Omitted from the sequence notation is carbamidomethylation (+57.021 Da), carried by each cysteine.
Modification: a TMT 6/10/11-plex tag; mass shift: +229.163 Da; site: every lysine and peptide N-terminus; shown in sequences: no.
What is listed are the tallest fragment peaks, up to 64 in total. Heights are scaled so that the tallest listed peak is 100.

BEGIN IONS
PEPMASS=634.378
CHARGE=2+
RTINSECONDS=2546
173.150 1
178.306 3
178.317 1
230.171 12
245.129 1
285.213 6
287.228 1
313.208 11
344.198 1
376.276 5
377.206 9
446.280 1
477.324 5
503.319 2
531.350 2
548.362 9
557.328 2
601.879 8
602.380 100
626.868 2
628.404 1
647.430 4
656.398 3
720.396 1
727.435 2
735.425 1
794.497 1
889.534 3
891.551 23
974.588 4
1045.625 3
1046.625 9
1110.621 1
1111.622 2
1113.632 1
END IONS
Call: M(+15.99)PFVATK
Probability: 99%
Mods: oxidation on M1
Elemental formula: C53[13C]8H100N10[15N]2O14S
Calculated monoisotopic mass: 1266.7412 Da
Order not fixed by the main ion series: none
Fragment annotation: y1 at 376.276; y2 at 477.324; y3 at 548.362; y4 at 647.430; y5 at 794.497; y6 at 891.551; y6^2 at 446.280; b1 at 377.206; b4 at 720.396; b3-CH4SO at 557.328; b4-CH4SO at 656.398; b5-CH4SO at 727.435; p-CH4SO^2 at 602.380; internal PFV at 344.198; whole tag at 230.171

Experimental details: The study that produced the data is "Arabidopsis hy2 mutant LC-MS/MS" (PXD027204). Species sampled: Arabidopsis thaliana. Recorded for this sample: strain: Col-4; material: seedlings; genotype: wild type; medium: half-strength Murashige and Skoog, 1% sucrose, agar; fraction: 5. Protein cleavage by trypsin. Tandem mass spectra were obtained on Orbitrap Fusion Lumos by means of HCD fragmentation.